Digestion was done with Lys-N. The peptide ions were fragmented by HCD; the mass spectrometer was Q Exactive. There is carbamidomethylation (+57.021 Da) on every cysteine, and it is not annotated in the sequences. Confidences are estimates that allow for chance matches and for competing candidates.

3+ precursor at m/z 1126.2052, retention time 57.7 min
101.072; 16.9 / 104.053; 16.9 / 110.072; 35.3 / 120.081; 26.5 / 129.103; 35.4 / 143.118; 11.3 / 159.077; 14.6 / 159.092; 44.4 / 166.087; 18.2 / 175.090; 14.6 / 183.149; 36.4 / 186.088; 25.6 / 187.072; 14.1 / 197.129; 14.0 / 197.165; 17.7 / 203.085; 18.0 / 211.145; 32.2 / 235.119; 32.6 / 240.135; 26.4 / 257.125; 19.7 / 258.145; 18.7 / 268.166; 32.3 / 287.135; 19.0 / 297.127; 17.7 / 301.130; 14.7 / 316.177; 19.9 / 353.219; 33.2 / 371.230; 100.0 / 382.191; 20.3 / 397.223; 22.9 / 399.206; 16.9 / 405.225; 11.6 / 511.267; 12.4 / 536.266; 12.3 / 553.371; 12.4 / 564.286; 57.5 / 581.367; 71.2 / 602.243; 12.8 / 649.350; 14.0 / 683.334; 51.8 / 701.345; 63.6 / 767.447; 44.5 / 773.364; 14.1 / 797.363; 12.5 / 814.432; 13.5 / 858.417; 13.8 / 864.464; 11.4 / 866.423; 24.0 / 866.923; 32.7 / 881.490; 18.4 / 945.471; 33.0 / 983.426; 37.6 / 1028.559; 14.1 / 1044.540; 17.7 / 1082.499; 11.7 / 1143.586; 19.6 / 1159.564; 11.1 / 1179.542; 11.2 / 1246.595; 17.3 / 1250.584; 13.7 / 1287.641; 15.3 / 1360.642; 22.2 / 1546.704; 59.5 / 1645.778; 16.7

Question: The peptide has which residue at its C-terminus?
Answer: F = phenylalanine.

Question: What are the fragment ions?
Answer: 101.072 is immonium Q | 104.053 is immonium M | 110.072 is immonium H | 120.081 is immonium F | 159.077 is int. TG | 159.092 is immonium W | 166.087 is y1 | 175.090 is int. AM-CO | 183.149 is int. LP-CO | 186.088 is int. GQ | 187.072 is int. GE | 197.129 is int. PV | 203.085 is int. AM | 211.145 is int. LP | 235.119 is int. HP | 240.135 is b2-H2O | 257.125 is int. GQA | 258.145 is b2 | 268.166 is int. PVA | 287.135 is int. TGQ | 297.127 is y2 | 301.130 is int. WN | 353.219 is b3-H2O | 371.230 is b3 | 382.191 is int. MIH | 397.223 is int. PIW | 399.206 is int. PVAM | 405.225 is int. HPVA | 511.267 is int. PIWN | 553.371 is a5 | 564.286 is y5 | 581.367 is b5 | 701.345 is y6 | 767.447 is b6 | 773.364 is int. PIWNFD | 814.432 is y7 | 864.464 is b7-NH3 | 866.423 is b16^2 | 866.923 is b16^2+i | 881.490 is b7 | 945.471 is y8 | 1028.559 is b8 | 1044.540 is y9 | 1143.586 is b9 | 1159.564 is y10 | 1246.595 is y11 | 1287.641 is b11 | 1360.642 is y12 | 1546.704 is y14 | 1645.778 is y15

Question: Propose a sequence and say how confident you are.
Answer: KELPIWNFDGSSTGQAVGENSDVMIHPVAMF (firm, 99%)